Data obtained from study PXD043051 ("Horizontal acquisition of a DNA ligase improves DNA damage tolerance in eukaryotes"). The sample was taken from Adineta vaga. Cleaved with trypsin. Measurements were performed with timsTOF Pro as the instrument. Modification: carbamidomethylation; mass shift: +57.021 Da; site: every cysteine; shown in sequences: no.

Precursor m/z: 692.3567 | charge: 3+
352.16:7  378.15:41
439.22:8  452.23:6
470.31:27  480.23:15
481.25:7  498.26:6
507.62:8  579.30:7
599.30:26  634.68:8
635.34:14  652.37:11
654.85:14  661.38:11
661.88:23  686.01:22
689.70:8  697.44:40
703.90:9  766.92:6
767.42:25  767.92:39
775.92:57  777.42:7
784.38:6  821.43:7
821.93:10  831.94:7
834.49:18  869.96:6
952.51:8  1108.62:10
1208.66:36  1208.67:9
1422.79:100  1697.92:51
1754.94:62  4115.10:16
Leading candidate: [Acetyl]-MFGFQTLTCLHNIPVVR
ID confidence: 0.99
Formula: C94H147N25O24S2
Calculated monoisotopic mass: 2074.0492 Da
Precursor mass error: -0.5 ppm
Backbone bonds with an ion: 10 of 16
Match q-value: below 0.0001
Residues the ladder does not order: T8-L10, N12-I13, P14-R17
Matched peaks:
ion	m/z
y4	470.31
y6	697.44
y7	834.49
y10	1208.66
y11(2+)	661.38
y12	1422.79
y13(2+)	775.92
y14	1697.92
y15	1754.94
y16(3+)	634.68
b3	378.15
y11-H2O(2+)	652.37
y13-H2O(2+)	766.92
y13-NH3(2+)	767.42
internal FGF	352.16
internal FGFQ	480.23
y13-NH3(2+)+i	767.92